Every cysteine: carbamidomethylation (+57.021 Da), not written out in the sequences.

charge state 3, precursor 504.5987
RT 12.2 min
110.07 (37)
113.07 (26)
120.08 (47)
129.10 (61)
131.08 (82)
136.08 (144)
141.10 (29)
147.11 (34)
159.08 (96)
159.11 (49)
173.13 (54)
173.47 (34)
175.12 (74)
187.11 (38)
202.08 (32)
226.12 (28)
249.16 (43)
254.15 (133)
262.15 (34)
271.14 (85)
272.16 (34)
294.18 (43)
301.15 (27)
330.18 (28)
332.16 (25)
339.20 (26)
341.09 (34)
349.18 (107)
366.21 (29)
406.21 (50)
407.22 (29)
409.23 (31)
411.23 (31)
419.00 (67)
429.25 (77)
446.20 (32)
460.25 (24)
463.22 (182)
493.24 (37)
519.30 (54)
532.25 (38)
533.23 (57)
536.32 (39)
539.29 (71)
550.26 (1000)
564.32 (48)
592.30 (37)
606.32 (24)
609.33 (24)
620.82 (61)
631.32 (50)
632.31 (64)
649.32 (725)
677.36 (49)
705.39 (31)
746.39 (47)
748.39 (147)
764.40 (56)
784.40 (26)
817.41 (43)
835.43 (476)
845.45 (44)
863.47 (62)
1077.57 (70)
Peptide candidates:
  ASLYK[GG]SVVSNSSR [99%]
Molecular formula: C63H106N20O23; Monoisotopic mass: 1510.7740 Da; Matched intensity: 82%; Neutral mass: 1510.774 Da
Identified fragments: 131.08 is a2, 136.08 is imm. Y, 159.08 is b2, 159.11 is internal SV-CO, 175.12 is y1, 187.11 is internal SV, 202.08 is internal SN, 254.15 is b3-H2O, 262.15 is y2, 272.16 is b3, 301.15 is internal VSN, 330.18 is b5-H2O²⁺, 332.16 is y3-NH3, 349.18 is y3, 406.21 is internal YK[GG], 411.23 is internal K[GG]SV-H2O, 429.25 is internal K[GG]SV, 446.20 is y4-NH3, 463.22 is y4, 493.24 is internal YK[GG]S, 519.30 is internal LYK[GG], 532.25 is y5-H2O, 533.23 is y5-NH3, 539.29 is y9²⁺, 550.26 is y5, 620.82 is y10²⁺, 631.32 is y6-H2O, 632.31 is y6-NH3, 649.32 is y6, 677.36 is b5, 746.39 is b6-H2O, 748.39 is y7, 764.40 is b6, 817.41 is y8-H2O, 835.43 is y8, 845.45 is b7-H2O, 863.47 is b7, 1077.57 is y9

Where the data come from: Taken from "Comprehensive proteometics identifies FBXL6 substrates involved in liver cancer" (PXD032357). Organism: Mus musculus. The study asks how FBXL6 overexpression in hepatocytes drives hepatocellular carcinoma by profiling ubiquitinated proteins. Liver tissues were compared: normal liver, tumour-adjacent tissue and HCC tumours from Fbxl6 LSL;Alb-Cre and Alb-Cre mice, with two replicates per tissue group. Sample conditions: material: liver tissue; health: tumour-adjacent tissue. Proteins were proteolysed with trypsin. Precursors were fragmented using HCD; instrument: Orbitrap Fusion.